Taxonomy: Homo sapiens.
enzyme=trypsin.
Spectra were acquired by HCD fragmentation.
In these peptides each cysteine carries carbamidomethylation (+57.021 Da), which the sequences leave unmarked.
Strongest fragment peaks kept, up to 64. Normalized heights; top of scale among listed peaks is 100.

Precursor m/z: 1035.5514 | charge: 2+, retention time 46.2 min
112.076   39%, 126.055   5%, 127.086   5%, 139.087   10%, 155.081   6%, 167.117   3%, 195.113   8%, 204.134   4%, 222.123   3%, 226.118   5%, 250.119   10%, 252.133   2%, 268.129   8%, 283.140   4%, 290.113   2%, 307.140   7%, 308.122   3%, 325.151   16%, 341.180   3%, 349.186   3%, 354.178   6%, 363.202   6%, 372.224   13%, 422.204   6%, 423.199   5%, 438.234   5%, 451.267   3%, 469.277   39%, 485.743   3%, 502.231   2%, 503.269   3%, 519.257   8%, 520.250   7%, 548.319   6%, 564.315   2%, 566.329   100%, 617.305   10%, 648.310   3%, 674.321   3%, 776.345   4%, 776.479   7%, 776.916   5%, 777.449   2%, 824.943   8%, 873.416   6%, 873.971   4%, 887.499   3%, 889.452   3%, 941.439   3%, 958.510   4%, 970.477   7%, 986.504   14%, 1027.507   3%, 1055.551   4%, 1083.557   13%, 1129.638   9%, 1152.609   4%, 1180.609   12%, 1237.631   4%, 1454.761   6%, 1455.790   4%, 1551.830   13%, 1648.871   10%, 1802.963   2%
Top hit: (ac)-PQGPPPPGGNPQQPLPPPAGK
Confidence: 0.90
Mods: acetylation on the N-terminus | Molecular formula: C94H144N26O27 | Precursor mass error: +9.1 ppm | Bonds covered: 9 of 20 | Protein: Basic salivary proline-rich protein 3 (PRB3, Q04118) | Protein positions: 308-328 | Stretches of unproven order: P1-Q2, P6-N10, P11-L15, P18-A19, G20-K21
Fragment annotation:
- a1, 112.08
- int GP-CO, 127.09
- int GP, 155.08
- int PP-CO, 167.12
- int PP, 195.11
- y2, 204.13
- int PQ, 226.12
- b2-H2O, 250.12
- int GPP, 252.13
- b2, 268.13
- int QGP, 283.14
- b3-H2O, 307.14
- b3-NH3, 308.12
- b3, 325.15
- int GPPP, 349.19
- int PQQ, 354.18
- int PPPA, 363.20
- y4, 372.22
- b4, 422.20
- int PPGGN, 423.20
- y5, 469.28
- b5-NH3, 502.23
- b5, 519.26
- int PPPGGN, 520.25
- int PQQPL, 564.32
- y6, 566.33
- y17 2+, 824.94
- y9-NH3, 887.50
- b10, 941.44
- y11, 1129.64
- y16, 1551.83
- y17, 1648.87
- y19, 1802.96